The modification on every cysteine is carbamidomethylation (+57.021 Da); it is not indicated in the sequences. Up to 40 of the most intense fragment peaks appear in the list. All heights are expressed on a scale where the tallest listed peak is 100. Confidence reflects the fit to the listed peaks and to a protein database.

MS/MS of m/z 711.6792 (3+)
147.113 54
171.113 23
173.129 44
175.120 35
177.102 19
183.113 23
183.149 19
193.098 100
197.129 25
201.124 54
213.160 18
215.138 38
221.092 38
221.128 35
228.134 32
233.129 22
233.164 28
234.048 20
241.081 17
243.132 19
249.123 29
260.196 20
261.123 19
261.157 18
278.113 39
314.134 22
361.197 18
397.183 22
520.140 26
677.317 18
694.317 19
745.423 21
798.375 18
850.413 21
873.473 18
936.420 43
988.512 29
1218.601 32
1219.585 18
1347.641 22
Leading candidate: GYGFITFETEDQAEEIRK
How sure: high
PTMs: none
Chemical formula: C95H141N23O33
Error: +4.5 ppm
Bonds covered: 9 of 17
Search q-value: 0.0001
Protein's organism: Caenorhabditis elegans
Order taken from the database: G1-Y2, F4-I5, T6-F7, T9-E10, A13-R17
Assignments:
147.113 54 y_1
171.113 23 ?
173.129 44 ?
175.120 35 ?
177.102 19 ?
183.113 23 ?
183.149 19 ?
193.098 100 a_2
197.129 25 ?
201.124 54 ?
213.160 18 ?
215.138 38 ?
221.092 38 b_2
221.128 35 ?
228.134 32 ?
233.129 22 ?
233.164 28 ?
234.048 20 ?
241.081 17 ?
243.132 19 ?
249.123 29 ?
260.196 20 ?
261.123 19 ?
261.157 18 ?
278.113 39 b_3
314.134 22 ?
361.197 18 ?
397.183 22 ?
520.140 26 ?
677.317 18 ?
694.317 19 ?
745.423 21 y_6
798.375 18 y_13++
850.413 21 ?
873.473 18 y_7
936.420 43 ?
988.512 29 y_8
1218.601 32 y_10
1219.585 18 ?
1347.641 22 y_11

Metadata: Organisms in this study: Caenorhabditis elegans and Homo sapiens. Proteins were subjected to digestion with trypsin. Acquired on Q Exactive HF with HCD.